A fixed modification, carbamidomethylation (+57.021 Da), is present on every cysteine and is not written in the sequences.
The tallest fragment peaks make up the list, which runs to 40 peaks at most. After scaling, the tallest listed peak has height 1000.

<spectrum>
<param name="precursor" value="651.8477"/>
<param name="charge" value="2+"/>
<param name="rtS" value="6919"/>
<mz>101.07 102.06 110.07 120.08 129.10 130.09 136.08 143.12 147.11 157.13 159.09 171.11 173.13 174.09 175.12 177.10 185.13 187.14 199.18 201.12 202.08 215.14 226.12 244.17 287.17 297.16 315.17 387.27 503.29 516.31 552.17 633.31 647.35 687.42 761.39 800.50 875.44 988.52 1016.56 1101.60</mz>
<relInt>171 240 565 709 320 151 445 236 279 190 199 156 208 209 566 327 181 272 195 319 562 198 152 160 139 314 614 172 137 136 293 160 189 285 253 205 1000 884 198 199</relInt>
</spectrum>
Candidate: NSLLNNMELVR (very high, 99%)
Elemental formula: C54H95N17O18S
Theoretical neutral mass: 1301.6762 Da
Precursor mass error: +3.6 ppm
Explained intensity: 49%
Backbone bonds with an ion: 8 of 10
Protein match: Electrogenic aspartate/glutamate antiporter SLC25A12, mitochondrial (SLC25A12, O75746)
Neutral mass: 1301.681 Da
Order taken from the database: N1-S2, L9-V10
Peaks accounted for: 102.06 imm. E, 173.13 internal SL-CO, 174.09 a2, 175.12 y1, 201.12 internal SL, 202.08 b2, 287.17 a3, 297.16 b3-H2O, 315.17 b3, 387.27 y3, 516.31 y4, 647.35 y5, 761.39 y6, 875.44 y7, 988.52 y8, 1101.60 y9

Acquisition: Species of origin: Homo sapiens. Recorded for this sample: material: cultured cells; medium: RPMI 1640 with 10% fetal calf serum. Peptides were fragmented with HCD.